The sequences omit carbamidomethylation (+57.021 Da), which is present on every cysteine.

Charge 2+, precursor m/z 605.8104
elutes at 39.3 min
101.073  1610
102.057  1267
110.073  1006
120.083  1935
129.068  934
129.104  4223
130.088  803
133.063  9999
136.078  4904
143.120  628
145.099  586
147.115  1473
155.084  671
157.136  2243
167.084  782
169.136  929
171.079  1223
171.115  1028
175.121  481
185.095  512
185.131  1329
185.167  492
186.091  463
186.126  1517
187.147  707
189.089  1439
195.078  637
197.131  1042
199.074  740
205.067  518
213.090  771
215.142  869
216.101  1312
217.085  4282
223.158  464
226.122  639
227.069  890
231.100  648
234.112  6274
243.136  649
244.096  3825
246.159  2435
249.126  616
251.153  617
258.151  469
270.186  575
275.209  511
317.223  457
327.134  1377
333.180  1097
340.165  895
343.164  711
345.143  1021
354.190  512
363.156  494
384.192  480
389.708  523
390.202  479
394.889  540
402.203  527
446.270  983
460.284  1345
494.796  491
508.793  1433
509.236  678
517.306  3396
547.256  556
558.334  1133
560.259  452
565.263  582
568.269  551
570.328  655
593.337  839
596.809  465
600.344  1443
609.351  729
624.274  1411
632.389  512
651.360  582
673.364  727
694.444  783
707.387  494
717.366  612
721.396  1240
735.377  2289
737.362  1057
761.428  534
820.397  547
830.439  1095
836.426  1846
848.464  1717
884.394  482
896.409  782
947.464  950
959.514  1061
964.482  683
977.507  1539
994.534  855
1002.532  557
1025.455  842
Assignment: TDGKYGLIETN - 99%
Modifications: none; Explained intensity: 34%; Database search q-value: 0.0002; Protein's organism: Carnobacterium maltaromaticum; Observed mass: 1209.606 Da; Order not fixed by the main ion series: T1-D2, G3-K4, Y5-L7
Ion assignments:
y1 +N: 133.06
y2 +T: 234.11
y3 +E: 363.16
y9: 994.53
b2 +TD: 217.09
b4 +GK: 402.20
b7 +YGL: 735.38
b8 +I: 848.46
b9 +E: 977.51
y2-18: 216.10
y3-18: 345.14
b2-18: 199.07
b4-18: 384.19
b5-18: 547.26
b7-18: 717.37
a2: 189.09
a7: 707.39
prec-18(2+): 596.81
imm E: 102.06
imm Y: 136.08

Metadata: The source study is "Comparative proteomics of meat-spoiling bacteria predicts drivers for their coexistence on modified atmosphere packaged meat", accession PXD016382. The sample: material: bacterial cells; medium: meat simulation medium; time: exponential growth phase. The enzyme used for digestion was trypsin. The spectra come from Q Exactive HF-X, and fragmentation was by HCD.